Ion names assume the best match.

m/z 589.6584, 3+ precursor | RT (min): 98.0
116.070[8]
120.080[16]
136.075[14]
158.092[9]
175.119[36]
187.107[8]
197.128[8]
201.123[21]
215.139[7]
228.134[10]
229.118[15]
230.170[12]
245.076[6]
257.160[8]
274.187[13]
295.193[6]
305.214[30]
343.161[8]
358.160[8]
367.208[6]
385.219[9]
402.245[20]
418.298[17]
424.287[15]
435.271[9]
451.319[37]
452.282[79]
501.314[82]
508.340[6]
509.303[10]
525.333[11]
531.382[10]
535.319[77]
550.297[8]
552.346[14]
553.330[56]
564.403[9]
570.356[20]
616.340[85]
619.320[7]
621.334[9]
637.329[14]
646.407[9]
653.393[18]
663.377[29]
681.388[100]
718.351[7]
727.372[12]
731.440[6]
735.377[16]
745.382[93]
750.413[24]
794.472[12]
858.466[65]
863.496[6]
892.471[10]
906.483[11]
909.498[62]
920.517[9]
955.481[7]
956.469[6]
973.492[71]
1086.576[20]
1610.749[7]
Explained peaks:
175.119 y1 +R
274.187 y2 +V
402.245 y3 +Q
501.314 y4 +V
616.340 y5 +D
745.382 y6 +E
858.466 y7 +L
973.492 y8 +D
1086.576 y9 +L
452.282 b1 +[TMTpro]-F
553.330 b2 +T
681.388 b3 +Q
794.472 b4 +L
909.498 b5 +D
158.092 y1-NH3
257.160 y2-NH3
385.219 y3-NH3
727.372 y6-H2O
955.481 y8-H2O
956.469 y8-NH3
535.319 b2-H2O
663.377 b3-H2O
892.471 b5-NH3
424.287 a1
525.333 a2
653.393 a3
201.123 internal LD-CO
228.134 internal VQ
229.118 internal LD
245.076 internal ED
343.161 internal DVQ
358.160 internal DLE
120.080 imm(F)
305.214 intact tag
Possible sequences:
1) [TMTpro]-FTQLDLEDVQVR	very strong
PTMs: a TMTpro tag on the N-terminus; Chemical formula: C72[13C]7H128N18[15N]2O25; Cleavages seen: 11 of 11; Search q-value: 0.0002; Protein match: Structural maintenance of chromosomes protein 4 (Smc4, Q8CG47); Protein positions: 388-399; Protein's organism: Mus musculus; Precursor neutral mass: 1765.953 Da; Residues the ladder does not order: none

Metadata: The biological material was derived from Mus musculus. The sample: material: chondrocytes; extract: total protein (unenriched); fraction: 01. The peptides come from proteins digested with trypsin. Instrument used: Orbitrap Fusion Lumos.